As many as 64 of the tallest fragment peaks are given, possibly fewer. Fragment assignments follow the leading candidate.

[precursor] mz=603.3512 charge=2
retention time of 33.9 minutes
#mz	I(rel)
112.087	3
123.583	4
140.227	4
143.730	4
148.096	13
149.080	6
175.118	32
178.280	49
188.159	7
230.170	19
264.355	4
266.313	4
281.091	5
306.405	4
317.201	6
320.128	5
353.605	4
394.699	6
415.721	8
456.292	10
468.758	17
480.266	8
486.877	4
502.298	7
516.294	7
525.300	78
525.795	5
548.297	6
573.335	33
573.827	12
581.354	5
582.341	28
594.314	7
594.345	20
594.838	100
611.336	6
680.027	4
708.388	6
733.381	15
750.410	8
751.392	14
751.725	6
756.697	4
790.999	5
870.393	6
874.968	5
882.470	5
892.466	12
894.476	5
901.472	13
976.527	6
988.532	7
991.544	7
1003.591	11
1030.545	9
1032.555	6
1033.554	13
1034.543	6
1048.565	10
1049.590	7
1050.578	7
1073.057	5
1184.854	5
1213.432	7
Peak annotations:
175.118  y1 +R
456.292  y4 +PAL
317.201  b1 +(tmt)-S
480.266  b2 +Y
594.314  b3 +N
750.410  b4 +R
516.294  b7^2 +PAL
733.381  b4-17
415.721  b5-17^2
901.472  b6-17
594.345  prec-18^2
594.838  prec-17^2
112.087  imm R-17
230.170  whole tag
Likeliest peptide: (tmt)-SYNRPALR
Confidence: 95%
Mods: a TMT 6/10/11-plex tag on the N-terminus
Molecular formula: C50[13C]4H89N16[15N]O14
Precursor error: -0.1 ppm
Explained intensity: 34%
Backbone bonds with an ion: 5 of 7
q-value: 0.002
Residues the ladder does not order: P5-L7

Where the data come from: Organisms in this study: Canis lupus familiaris and Angiostrongylus vasorum. The sample: material: serum; health: healthy; tmt channels: Angiostrongylus vasorum ESP-treated and PBS control, 5 dogs each; extract: post-polymer N-terminal peptides (TAILS). The digesting enzyme was trypsin. These are HCD spectra acquired on Orbitrap Fusion Lumos.